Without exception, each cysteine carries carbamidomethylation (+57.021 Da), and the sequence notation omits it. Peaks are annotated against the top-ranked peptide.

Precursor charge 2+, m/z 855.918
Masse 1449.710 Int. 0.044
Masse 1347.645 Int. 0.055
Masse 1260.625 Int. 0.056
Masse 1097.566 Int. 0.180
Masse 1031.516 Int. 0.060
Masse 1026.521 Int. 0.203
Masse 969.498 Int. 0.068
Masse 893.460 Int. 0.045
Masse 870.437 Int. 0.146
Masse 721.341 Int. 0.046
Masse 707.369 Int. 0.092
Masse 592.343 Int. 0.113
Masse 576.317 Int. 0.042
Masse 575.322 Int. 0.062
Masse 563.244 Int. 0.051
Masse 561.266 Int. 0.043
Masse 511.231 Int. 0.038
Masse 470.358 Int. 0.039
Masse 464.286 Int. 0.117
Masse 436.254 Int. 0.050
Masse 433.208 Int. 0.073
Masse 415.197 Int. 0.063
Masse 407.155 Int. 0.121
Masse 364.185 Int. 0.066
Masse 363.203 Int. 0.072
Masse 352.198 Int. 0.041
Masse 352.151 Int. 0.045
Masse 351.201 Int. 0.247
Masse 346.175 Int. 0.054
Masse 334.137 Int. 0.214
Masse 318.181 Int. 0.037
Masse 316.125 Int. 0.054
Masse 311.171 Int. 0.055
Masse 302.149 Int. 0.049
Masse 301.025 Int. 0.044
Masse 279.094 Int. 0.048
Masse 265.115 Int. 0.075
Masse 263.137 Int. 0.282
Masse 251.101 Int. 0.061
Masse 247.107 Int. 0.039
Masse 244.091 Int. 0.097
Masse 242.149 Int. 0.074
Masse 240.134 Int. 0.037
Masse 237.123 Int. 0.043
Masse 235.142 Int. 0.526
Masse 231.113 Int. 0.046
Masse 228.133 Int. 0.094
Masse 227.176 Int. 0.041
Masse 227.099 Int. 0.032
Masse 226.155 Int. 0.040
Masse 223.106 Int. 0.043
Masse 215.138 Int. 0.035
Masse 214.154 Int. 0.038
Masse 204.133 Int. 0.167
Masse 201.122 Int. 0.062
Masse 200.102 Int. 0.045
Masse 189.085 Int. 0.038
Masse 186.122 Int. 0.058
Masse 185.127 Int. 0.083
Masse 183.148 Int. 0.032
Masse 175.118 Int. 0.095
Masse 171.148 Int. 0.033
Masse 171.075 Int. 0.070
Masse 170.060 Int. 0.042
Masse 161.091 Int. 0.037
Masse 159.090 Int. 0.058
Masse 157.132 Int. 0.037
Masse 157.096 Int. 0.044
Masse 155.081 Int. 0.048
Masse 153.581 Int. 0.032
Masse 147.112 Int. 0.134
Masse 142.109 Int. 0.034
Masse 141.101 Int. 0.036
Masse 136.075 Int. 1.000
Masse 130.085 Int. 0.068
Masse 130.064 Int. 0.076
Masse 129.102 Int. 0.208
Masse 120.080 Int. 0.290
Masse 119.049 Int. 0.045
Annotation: imm Y (136.075), a2 (235.142), imm F (120.080), b2 (263.137), y3 (351.201), int(YTS-H2O) (334.137), y1-H2O (129.102), y9 (1026.521), y10 (1097.566), y2 (204.133), y7 (870.437), y1 (147.112), int(YDQ) (407.155), y4 (464.286), y5 (592.343), int(DQ) (244.091), int(AGV) (228.133), y6 (707.369), int(YT) (265.115), int(QI) (242.149), b4-H2O (433.208), int(TS-H2O) (171.075), y1-NH3 (130.085), y8 (969.498), b3 (364.185), y5-NH3 (575.322), int(SY) (251.101), y2-H2O (186.122), y11 (1260.625), y12 (1347.645), b3-H2O (346.175), int(YD) (279.094), int(YTS) (352.151), int(GV) (157.096), int(YT-CO) (237.123), int(SY-CO) (223.106), int(YT-H2O) (247.107), int(TS) (189.085), int(QI-CO) (214.154), int(IFG) (318.181), int(TS-CO) (161.091)
Potential peptides: {"VYTSYAGVYDQIFGK": 0.99}
Modified residues: none | Intensity explained: 75% | Cleavages seen: 13 of 14 | Precursor neutral mass: 1709.821 Da

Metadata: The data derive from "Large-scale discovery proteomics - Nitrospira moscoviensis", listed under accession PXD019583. The sample derives from Nitrospira moscoviensis. Proteins were digested with trypsin. MS used: Q Exactive.